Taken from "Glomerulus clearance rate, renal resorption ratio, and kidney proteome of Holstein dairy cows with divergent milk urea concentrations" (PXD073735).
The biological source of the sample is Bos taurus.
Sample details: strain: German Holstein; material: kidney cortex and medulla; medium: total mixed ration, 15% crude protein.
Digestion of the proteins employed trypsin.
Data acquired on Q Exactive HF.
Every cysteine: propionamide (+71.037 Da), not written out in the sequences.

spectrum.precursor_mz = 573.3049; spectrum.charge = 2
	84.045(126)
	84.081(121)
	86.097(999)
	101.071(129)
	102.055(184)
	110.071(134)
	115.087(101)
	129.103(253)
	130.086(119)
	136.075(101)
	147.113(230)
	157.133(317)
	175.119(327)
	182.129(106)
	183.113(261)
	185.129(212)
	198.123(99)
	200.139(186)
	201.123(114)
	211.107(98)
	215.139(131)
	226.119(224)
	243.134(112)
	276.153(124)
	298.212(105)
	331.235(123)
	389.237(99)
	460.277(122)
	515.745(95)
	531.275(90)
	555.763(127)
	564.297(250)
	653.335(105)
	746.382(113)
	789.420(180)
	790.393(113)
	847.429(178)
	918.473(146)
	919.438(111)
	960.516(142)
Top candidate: QVESELEALK
Chance of being right: 99%
Modified residues: none
Formula: C49H84N12O19
Theoretical neutral mass: 1144.5976 Da
Mass error: -2.0 ppm
Matched intensity: 45%
Cleavages seen: 4 of 9
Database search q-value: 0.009
Protein: Serine/threonine-protein kinase MRCK beta (CDC42BPB, E1BP72)
Position in protein: 656-665
Organism: Bos taurus
Neutral mass: 1144.595 Da
Residues the ladder does not order: Q1-V2, E3-L6, A8-L9
Peak assignments: L/I immonium at 86.097; y1-H2O at 129.103; prec-H2O 2+ at 564.297; y1 at 147.113; a2 at 200.139; E immonium at 102.055; y8 at 918.473; a1 at 101.071; E-H2O immonium at 84.045; y3 at 331.235; y4 at 460.277; K-NH3 immonium at 84.081; y1-NH3 at 130.086; b2-NH3 at 211.107